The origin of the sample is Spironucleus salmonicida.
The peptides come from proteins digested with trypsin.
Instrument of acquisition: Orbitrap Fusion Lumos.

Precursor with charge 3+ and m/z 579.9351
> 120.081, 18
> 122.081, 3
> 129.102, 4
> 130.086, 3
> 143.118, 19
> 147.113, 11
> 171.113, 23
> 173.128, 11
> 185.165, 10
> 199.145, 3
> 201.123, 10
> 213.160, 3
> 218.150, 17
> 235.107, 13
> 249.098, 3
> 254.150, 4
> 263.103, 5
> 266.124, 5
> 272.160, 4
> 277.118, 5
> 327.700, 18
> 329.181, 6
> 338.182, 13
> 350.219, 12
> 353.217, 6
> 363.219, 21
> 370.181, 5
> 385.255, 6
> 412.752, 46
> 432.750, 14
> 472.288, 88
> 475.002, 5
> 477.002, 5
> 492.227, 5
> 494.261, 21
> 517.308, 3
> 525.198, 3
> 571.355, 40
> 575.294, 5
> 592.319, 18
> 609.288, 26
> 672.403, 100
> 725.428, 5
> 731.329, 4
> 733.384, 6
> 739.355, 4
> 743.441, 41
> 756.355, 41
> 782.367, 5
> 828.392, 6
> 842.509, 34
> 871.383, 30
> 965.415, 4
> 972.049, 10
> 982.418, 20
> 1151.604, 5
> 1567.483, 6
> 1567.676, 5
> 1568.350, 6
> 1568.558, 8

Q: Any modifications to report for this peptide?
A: Yes. On the peptide: oxidation on M6.

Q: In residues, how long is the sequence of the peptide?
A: The peptide has 14 residues.

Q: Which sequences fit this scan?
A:
* LVHQNM(ox)QDFDFEAK (secure, 99%)

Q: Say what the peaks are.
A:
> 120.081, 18 [Imm-F]
> 122.081, 3 [?]
> 129.102, 4 [y(1)-H2O]
> 130.086, 3 [y(1)-NH3]
> 143.118, 19 [?]
> 147.113, 11 [y(1)]
> 171.113, 23 [?]
> 173.128, 11 [?]
> 185.165, 10 [a(2)]
> 199.145, 3 [?]
> 201.123, 10 [y(2)-NH3]
> 213.160, 3 [b(2)]
> 218.150, 17 [y(2)]
> 235.107, 13 [?]
> 249.098, 3 [?]
> 254.150, 4 [?]
> 263.103, 5 [?]
> 266.124, 5 [?]
> 272.160, 4 [?]
> 277.118, 5 [?]
> 327.700, 18 [?]
> 329.181, 6 [y(3)-H2O]
> 338.182, 13 [?]
> 350.219, 12 [b(3)]
> 353.217, 6 [?]
> 363.219, 21 [?]
> 370.181, 5 [b(6)^2+]
> 385.255, 6 [?]
> 412.752, 46 [?]
> 432.750, 14 [?]
> 472.288, 88 [?]
> 475.002, 5 [?]
> 477.002, 5 [?]
> 492.227, 5 [?]
> 494.261, 21 [y(4)]
> 517.308, 3 [?]
> 525.198, 3 [DFDF internal]
> 571.355, 40 [?]
> 575.294, 5 [b(5)-NH3]
> 592.319, 18 [b(5)]
> 609.288, 26 [y(5)]
> 672.403, 100 [?]
> 725.428, 5 [?]
> 731.329, 4 [?]
> 733.384, 6 [?]
> 739.355, 4 [b(6)]
> 743.441, 41 [?]
> 756.355, 41 [y(6)]
> 782.367, 5 [?]
> 828.392, 6 [?]
> 842.509, 34 [?]
> 871.383, 30 [y(7)]
> 965.415, 4 [b(8)-NH3]
> 972.049, 10 [?]
> 982.418, 20 [y(8)-NH3]
> 1151.604, 5 [?]
> 1567.483, 6 [?]
> 1567.676, 5 [?]
> 1568.350, 6 [?]
> 1568.558, 8 [?]

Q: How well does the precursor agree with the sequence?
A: Since the calculated m/z is 579.9349, the error works out to +0.4 ppm.